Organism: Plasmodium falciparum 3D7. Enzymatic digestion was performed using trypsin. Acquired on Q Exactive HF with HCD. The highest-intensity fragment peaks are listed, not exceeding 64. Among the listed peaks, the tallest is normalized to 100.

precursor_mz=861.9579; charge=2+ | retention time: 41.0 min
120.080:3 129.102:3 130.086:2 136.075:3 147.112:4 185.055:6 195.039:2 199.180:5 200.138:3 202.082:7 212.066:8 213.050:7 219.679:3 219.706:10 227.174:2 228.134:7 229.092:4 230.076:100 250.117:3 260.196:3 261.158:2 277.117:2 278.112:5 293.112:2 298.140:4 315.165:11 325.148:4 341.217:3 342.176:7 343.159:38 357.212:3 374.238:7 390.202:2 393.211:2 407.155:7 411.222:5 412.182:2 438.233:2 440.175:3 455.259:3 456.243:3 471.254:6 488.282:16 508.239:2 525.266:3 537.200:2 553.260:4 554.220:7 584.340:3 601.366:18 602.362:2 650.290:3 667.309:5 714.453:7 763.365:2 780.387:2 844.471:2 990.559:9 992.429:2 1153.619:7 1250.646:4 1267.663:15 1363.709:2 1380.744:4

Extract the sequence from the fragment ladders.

The precursor at m/z 861.9579 with charge 2+ has a neutral mass of 1721.901 Da.

y series from the C-terminal end, starting value H2O + H+ (19.018):
y1 147.112: +128.094 = K
y2 260.196: +113.084 = L/I
y3 374.238: +114.042 = N
y4 488.282: +114.044 = N
y5 601.366: +113.084 = L/I
y6 714.453: +113.087 = L/I
y8 990.559: +276.106 = possibly E + F (order not shown)
y9 1153.619: +163.060 = Y
y10 1267.663: +114.044 = N
y11 1380.744: +113.081 = L/I
Remainder from the last y ion to MH+: 342.16 = possibly R + W (order not shown)

In the b series, reading runs from the N-terminus and begins at a proton (1.007):
b2 230.076: +229.069 = possibly D + N (order not shown)
b3 343.159: +113.083 = L/I
b4 456.243: +113.084 = L/I

Reading, N- to C-terminus: [229.069]LLNY[276.106]LLNNLK (unresolved stretches are given as masses). L is written for L/I.

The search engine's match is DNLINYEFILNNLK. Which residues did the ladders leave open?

229.069 = DN (calculated 229.070)
276.106 = EF (calculated 276.111)
Whole peptide: calculated 1721.899 Da, measured 1721.901.

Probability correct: 99%
Peak identities:
imm F: 120.080
y1-H2O: 129.102
y1-NH3: 130.086
imm Y: 136.075
y1: 147.112
int. LI-CO: 199.180
int. NL-CO: 200.138
a2: 202.082
b2-H2O: 212.066
b2-NH3: 213.050
int. LI: 227.174
int. NL: 228.134
int. NN: 229.092
b2: 230.076
int. NY-CO: 250.117
y2: 260.196
int. FI: 261.158
int. EF: 277.117
int. NY: 278.112
int. YE: 293.112
a3: 315.165
b3-H2O: 325.148
int. NLI: 341.217
int. LNN: 342.176
b3: 343.159
y3-NH3: 357.212
y3: 374.238
int. EFI: 390.202
int. NYE: 407.155
b4-H2O: 438.233
int. NLIN: 455.259
b4: 456.243
y4-NH3: 471.254
y4: 488.282
b5-NH3: 553.260
int. NYEF: 554.220
y5-NH3: 584.340
y5: 601.366
y6: 714.453
y8: 990.559
b8-NH3: 992.429
y9: 1153.619
y10-NH3: 1250.646
y10: 1267.663
y11-NH3: 1363.709
y11: 1380.744